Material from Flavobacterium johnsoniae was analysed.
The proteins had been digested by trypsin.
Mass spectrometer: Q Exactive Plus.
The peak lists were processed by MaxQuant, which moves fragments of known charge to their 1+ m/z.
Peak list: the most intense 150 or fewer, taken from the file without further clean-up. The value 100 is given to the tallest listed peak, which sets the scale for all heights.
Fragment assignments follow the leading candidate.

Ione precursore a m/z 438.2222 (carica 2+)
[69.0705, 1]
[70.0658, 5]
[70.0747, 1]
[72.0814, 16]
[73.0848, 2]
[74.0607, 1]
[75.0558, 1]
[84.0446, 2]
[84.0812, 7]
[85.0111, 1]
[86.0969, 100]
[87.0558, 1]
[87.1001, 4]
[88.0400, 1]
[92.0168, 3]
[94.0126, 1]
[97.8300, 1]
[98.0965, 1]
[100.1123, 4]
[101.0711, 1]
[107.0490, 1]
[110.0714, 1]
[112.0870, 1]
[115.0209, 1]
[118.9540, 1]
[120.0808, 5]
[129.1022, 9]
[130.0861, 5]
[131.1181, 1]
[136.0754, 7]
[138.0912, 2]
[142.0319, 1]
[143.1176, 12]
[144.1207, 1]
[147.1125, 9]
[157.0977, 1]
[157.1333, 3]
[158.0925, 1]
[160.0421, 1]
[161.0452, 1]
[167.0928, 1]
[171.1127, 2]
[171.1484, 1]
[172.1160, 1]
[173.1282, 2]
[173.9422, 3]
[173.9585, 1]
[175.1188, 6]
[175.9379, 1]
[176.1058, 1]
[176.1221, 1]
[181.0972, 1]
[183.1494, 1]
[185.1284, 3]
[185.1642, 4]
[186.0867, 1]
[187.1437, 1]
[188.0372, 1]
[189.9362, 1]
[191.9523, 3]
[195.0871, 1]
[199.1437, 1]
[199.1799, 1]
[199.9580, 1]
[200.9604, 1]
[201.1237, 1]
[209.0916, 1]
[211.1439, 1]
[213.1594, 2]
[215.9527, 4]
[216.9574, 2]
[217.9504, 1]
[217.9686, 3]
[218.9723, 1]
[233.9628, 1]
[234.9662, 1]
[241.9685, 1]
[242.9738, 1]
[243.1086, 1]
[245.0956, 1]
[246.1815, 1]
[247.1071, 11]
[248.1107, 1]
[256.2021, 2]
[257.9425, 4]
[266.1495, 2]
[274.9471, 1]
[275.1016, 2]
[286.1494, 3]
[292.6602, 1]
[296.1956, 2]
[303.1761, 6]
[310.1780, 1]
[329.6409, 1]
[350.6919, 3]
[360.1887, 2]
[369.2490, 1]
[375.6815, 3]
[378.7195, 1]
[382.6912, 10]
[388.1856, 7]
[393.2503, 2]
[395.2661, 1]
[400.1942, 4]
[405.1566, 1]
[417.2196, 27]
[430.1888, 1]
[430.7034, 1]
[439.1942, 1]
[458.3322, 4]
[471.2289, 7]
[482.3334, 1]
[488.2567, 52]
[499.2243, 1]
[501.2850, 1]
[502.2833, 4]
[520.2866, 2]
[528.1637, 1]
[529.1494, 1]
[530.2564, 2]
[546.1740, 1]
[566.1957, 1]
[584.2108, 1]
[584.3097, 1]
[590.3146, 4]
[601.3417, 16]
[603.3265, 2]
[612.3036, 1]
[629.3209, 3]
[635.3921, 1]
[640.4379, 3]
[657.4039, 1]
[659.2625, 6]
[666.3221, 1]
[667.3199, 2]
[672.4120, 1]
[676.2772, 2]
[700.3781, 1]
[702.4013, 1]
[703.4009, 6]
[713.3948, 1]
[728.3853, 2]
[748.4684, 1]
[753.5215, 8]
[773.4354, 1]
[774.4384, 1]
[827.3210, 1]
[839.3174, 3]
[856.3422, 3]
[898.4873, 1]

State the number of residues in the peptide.
Number of residues: 7.

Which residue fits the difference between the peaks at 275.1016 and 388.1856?
gap=113.0840; residue=leucine or isoleucine (L/I); residue mass=113.0841

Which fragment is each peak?
y1 +R 175.1188
y2 +Q 303.1761
y3 +N 417.2196
y4 +A 488.2567
y5 +L 601.3417
b2 +[-17.0265]-QY 275.1016
b3 +L 388.1856
y1-NH3 158.0925
y2-NH3 286.1494
y3-NH3 400.1942
y4-NH3 471.2289
y5-NH3 584.3097
y5-NH3++ 292.6602
a1 84.0446
a2 247.1071
a3 360.1887
LA-CO internal 157.1333
LA internal 185.1284
AN internal 186.0867
NQ internal 243.1086
immonium L/I 86.0969
immonium N 87.0558
immonium Q 101.0711
immonium R-NH3 112.0870
immonium Y 136.0754
immonium L/I M+1 87.1001
y1 M+1 176.1221
a2 M+1 248.1107

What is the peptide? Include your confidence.
[-17.0265]-QYLANQR
Match probability: 99%

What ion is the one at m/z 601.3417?
What appears at m/z 601.3417 is y5, namely the last 5 residues (LANQR), charge 1+.

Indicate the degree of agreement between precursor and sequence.
Using the theoretical m/z of 438.2221, one obtains an error of +0.2 ppm.

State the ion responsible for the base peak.
The peak at m/z 86.0969 comes from immonium L/I, that is, the immonium ion of leucine or isoleucine.

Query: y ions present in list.
y1, y2, y3, y4 and y5.